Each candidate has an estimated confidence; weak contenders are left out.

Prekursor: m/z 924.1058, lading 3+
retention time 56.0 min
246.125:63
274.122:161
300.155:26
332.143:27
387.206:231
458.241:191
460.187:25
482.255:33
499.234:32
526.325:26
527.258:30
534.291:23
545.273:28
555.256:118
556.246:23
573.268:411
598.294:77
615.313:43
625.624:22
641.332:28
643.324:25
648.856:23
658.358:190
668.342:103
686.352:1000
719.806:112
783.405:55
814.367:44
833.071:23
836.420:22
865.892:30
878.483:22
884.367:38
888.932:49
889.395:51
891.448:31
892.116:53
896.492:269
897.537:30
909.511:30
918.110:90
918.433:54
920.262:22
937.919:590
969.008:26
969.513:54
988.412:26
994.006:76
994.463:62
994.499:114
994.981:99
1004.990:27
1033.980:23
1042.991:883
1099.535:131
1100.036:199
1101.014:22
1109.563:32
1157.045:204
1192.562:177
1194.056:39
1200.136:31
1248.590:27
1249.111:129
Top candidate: C(cam)LLADLPLPPELPGGDDLSKS(ph)PEEK
Confidence: 0.75
Next best: C(cam)LLADLPLPPELPGGDDLS(ph)KSPEEK (0.10)
Source protein: Cyclin-dependent kinase 13 (CDK13, Q14004)
Location: 644-668
Species: Homo sapiens
Peak annotations (best match):
246.125:63 = a(2)
274.122:161 = b(2)
300.155:26 = LAD internal
332.143:27 = n/a
387.206:231 = b(3)
458.241:191 = b(4)
460.187:25 = n/a
482.255:33 = n/a
499.234:32 = y(8)²⁺
526.325:26 = n/a
527.258:30 = n/a
534.291:23 = PLPPE internal
545.273:28 = a(5)
555.256:118 = b(5)-H2O
556.246:23 = n/a
573.268:411 = b(5)
598.294:77 = n/a
615.313:43 = n/a
625.624:22 = n/a
641.332:28 = n/a
643.324:25 = n/a
648.856:23 = n/a
658.358:190 = a(6)
668.342:103 = b(6)-H2O
686.352:1000 = b(6)
719.806:112 = y(13)²⁺
783.405:55 = b(7)
814.367:44 = n/a
833.071:23 = y(23)³⁺
836.420:22 = n/a
865.892:30 = n/a
878.483:22 = b(8)-H2O
884.367:38 = y(7)
888.932:49 = y(17)-H3PO4²⁺
889.395:51 = y(16)²⁺
891.448:31 = parent-H3PO4³⁺
892.116:53 = n/a
896.492:269 = b(8)
897.537:30 = n/a
909.511:30 = n/a
918.110:90 = parent-H2O³⁺
918.433:54 = parent-NH3³⁺
920.262:22 = n/a
937.919:590 = y(17)²⁺
969.008:26 = n/a
969.513:54 = n/a
988.412:26 = n/a
994.006:76 = y(19)-H3PO4²⁺
994.463:62 = y(18)²⁺
994.499:114 = y(19)-H3PO4²⁺ M+1
994.981:99 = n/a
1004.990:27 = n/a
1033.980:23 = y(19)-H2O²⁺
1042.991:883 = y(19)²⁺
1099.535:131 = y(20)²⁺
1100.036:199 = y(20)²⁺ M+1
1101.014:22 = n/a
1109.563:32 = n/a
1157.045:204 = y(21)²⁺
1192.562:177 = y(22)²⁺
1194.056:39 = n/a
1200.136:31 = n/a
1248.590:27 = n/a
1249.111:129 = y(23)²⁺

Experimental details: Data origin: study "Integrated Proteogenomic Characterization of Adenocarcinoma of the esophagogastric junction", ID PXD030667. Sample: Homo sapiens. Cleavage enzyme: trypsin. The mass spectrometer used for acquisition was autoflex.